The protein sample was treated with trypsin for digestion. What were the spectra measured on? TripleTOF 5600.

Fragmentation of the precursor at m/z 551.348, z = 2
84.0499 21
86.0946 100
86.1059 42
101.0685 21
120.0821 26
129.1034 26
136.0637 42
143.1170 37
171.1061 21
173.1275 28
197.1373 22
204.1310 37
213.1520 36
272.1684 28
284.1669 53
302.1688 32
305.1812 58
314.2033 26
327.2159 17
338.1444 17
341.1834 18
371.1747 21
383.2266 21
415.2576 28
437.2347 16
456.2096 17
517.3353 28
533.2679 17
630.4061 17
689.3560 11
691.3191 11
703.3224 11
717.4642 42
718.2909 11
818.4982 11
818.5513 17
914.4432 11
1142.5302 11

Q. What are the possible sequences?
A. LGITSILVTGK
Confidence: almost certain

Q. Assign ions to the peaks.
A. 86.09 imm L/I; 129.10 y1-H2O+; 143.12 a2+; 204.13 y2+; 302.17 ITS internal; 305.18 y3+; 415.26 ITSI internal; 517.34 y5+; 630.41 y6+; 717.46 y7+; 818.50 y8+

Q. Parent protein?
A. Haloacid dehalogenase-like hydrolase (yihX, A0A377XH78), residues 177 to 187; the same sequence is also encoded elsewhere (other genes: 1).